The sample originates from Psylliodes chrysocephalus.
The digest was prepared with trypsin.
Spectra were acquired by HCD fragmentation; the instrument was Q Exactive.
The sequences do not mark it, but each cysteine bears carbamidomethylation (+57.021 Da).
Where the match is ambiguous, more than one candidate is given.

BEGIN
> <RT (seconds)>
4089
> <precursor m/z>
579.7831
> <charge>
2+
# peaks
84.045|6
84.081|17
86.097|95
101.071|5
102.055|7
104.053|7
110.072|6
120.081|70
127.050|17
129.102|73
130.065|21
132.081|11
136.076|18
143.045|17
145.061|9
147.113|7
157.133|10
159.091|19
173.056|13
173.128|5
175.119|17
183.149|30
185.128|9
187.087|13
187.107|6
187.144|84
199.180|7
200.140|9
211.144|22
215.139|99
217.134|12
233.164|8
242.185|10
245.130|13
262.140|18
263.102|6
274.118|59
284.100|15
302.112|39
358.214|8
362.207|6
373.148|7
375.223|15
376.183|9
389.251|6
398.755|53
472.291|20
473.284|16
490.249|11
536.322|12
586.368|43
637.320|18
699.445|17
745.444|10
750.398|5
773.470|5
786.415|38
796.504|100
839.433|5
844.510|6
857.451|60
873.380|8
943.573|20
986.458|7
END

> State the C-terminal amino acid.
R, arginine.

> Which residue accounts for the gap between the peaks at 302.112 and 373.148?
The distance between the peaks is 71.036, which fits the residue mass of alanine (A), 71.037.

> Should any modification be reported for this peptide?
No, nothing to report.

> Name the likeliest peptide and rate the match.
DWASYFITR
P(correct): 95%
Runners-up: none close

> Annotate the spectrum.
175.119 y1, 389.251 y3, 536.322 y4, 786.415 y6, 857.451 y7, 302.112 b2, 373.148 b3, 284.100 b2-H2O, 274.118 a2, 86.097 imm L/I, 120.081 imm F, 136.076 imm Y, 159.091 imm W
Likely also present: TLFPIIANLR (2+, m/z 579.36): 215.139 b2, 362.207 b3, 473.284 y4, 586.368 y5, 796.504 y7, 943.573 y8